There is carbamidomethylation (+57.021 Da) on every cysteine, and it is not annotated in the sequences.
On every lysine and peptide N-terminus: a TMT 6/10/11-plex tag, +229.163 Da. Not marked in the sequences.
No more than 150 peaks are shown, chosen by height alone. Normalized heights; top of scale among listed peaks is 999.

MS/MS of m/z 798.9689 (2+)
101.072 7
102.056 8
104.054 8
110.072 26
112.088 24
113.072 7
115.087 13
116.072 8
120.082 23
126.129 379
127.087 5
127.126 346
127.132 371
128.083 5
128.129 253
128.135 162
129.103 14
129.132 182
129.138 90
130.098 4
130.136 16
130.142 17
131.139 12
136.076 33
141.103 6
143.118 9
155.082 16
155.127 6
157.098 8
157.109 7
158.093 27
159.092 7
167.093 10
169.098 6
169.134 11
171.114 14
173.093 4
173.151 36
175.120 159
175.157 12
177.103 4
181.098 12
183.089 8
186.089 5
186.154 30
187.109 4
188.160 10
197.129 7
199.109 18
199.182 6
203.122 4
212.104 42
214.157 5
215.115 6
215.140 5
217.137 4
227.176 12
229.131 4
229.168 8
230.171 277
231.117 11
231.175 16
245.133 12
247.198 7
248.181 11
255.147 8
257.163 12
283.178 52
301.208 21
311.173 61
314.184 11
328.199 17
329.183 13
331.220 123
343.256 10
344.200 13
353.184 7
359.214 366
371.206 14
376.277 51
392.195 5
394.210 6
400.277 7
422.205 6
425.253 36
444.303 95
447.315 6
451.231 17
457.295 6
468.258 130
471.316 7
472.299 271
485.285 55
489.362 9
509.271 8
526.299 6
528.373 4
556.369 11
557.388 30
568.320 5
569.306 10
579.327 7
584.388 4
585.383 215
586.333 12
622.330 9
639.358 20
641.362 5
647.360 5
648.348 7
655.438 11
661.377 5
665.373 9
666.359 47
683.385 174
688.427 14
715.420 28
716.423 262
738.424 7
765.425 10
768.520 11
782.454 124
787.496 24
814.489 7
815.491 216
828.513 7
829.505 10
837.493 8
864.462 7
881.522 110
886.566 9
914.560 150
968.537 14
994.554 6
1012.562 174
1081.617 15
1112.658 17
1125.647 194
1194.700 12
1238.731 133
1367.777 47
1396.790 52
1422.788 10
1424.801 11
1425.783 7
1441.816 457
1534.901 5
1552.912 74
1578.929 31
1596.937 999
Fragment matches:
102.056	imm. E
104.054	imm. M
112.088	imm. R-17
126.129	reporter ion
127.087	int PG-28
127.126	reporter ion
127.132	reporter ion
128.129	reporter ion
128.135	reporter ion
129.103	int GV-28
129.132	reporter ion
129.138	reporter ion
130.136	reporter ion
130.142	reporter ion
131.139	reporter ion
155.082	int PG
157.098	int GV
157.109	y1-18
158.093	y1-17
169.134	int VP-28
171.114	int PT-28
175.120	y1
181.098	int PT-18
197.129	int VP
199.109	int PT
199.182	int II-28
203.122	int MV-28
212.104	int PGG
217.137	int IM-28
227.176	int II
230.171	tag ion
231.117	int MV
231.175	tag ion isotope
245.133	int IM
257.163	y2-17
311.173	int PGGV
314.184	y3-17
331.220	a1
344.200	int IMV
353.184	int PTPG
359.214	b1
371.206	y4-17
444.303	a2
468.258	y5-17
472.299	b2
485.285	y5
509.271	int PTPGGV
557.388	a3
568.320	y6-18
569.306	y6-17
585.383	b3
586.333	y6
665.373	y7-18
666.359	y7-17
683.385	y7
688.427	a4
716.423	b4
765.425	y8-17
782.454	y8
787.496	a5
815.491	b5
881.522	y9
886.566	a6
914.560	b6
994.554	y10-18
1012.562	y10
1112.658	b8
1125.647	y11
1238.731	y12
1596.937	precursor
Candidate: EIIMVVPTPGGVR (0.99)
Calculated monoisotopic mass: 1595.9272 Da; Matched intensity: 81%; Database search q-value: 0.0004; Protein match: Histidinol dehydrogenase (hisD, Q0K687); Protein positions: 170-182; Observed mass: 1595.923 Da

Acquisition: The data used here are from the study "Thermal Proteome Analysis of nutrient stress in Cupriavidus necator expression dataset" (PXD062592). The sample was taken from Cupriavidus necator H16. Sample conditions: strain: H16; material: cells. The digesting enzyme was trypsin. Recorded on Q Exactive. Processing: isotope clusters collapsed and converted to charge 1; other peaks left as measured.